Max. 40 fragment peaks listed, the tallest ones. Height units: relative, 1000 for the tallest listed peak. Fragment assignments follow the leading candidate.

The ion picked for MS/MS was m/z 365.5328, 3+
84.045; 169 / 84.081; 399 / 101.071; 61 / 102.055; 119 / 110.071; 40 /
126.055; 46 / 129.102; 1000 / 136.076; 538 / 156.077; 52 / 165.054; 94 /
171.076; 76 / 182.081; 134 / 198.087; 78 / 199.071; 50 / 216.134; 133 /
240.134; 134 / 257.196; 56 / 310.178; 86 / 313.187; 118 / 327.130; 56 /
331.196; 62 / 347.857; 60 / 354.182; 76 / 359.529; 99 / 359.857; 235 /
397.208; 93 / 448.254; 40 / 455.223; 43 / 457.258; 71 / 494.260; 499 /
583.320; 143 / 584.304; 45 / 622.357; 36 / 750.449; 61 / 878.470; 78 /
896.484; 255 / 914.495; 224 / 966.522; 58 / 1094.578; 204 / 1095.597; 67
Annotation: 182.081: y1, 310.178: y2, 397.208: y3, 494.260: y4, 622.357: y5, 750.449: y6, 966.522: y8, 457.258: b8++, 198.087: b2-H2O, 199.071: b2-NH3, 327.130: b3-H2O, 455.223: b4-H2O, 583.320: b5-H2O, 584.304: b5-NH3, 896.484: b8-NH3, 448.254: b8-H2O++, 101.071: a1, 359.529: p-H2O+++, 359.857: p-NH3+++, 1094.578: p, 216.134: int. SK, 257.196: int. KK, 313.187: int. KPS, 84.045: E-H2O immonium, 84.081: K-NH3 immonium, 102.055: E immonium, 136.076: Y immonium
Sequences that fit:
* QSEKKPSKY (0.99)
Modified residues: none | Formula: C48H79N13O16 | Calculated mass: 1093.5768 Da | Precursor mass error: -0.2 ppm | Share of listed intensity explained: 66% | Protein match: Death-inducer obliterator 1 (DIDO1, Q9BTC0) | Residues: 1236-1244 | Species: Homo sapiens | Observed mass: 1093.577 Da

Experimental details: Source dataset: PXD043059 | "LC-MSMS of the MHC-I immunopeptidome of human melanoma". Sample species: Homo sapiens. Recorded for this sample: extract: MHC class I immunoprecipitated peptides. The workflow contained no protease digestion step. Source instrument: orbitrap.